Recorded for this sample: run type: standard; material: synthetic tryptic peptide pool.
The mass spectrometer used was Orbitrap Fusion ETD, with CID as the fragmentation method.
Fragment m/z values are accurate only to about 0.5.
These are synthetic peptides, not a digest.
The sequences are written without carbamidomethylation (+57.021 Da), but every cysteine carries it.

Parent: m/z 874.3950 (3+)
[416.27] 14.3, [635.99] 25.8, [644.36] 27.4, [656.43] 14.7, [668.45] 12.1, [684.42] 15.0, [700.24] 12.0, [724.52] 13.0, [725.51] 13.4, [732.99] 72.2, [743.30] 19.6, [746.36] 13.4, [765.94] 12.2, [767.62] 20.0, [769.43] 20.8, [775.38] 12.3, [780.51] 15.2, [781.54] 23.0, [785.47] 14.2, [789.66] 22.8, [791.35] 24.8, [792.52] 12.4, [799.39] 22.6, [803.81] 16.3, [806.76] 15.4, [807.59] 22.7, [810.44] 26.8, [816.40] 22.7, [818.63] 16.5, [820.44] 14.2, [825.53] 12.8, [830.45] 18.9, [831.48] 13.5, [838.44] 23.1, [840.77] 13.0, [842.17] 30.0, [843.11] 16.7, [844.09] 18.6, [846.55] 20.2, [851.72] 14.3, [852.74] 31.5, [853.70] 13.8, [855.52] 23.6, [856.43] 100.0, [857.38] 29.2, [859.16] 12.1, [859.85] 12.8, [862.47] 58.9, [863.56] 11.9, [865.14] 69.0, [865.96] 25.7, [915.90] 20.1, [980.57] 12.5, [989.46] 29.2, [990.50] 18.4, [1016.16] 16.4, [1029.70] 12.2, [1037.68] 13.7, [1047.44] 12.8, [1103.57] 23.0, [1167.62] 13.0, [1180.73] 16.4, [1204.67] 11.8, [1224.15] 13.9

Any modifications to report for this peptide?
No reportable modification.

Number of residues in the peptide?
Residues: 24.

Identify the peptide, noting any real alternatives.
NVIHYDDEGGGEEDTQAFDIGALR
Reliability: confident

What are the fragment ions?
416.27,y4
644.36,y6
668.45,y12++
732.99,y13++
765.94,b14++ or y21+++
791.35,y7
792.52,y7 13C
816.40,b15++
818.63,y16++
862.47,y8
863.56,y8 13C
915.90,b17++
1103.57,b20++
1167.62,b22++
1204.67,y22++
1224.15,b23++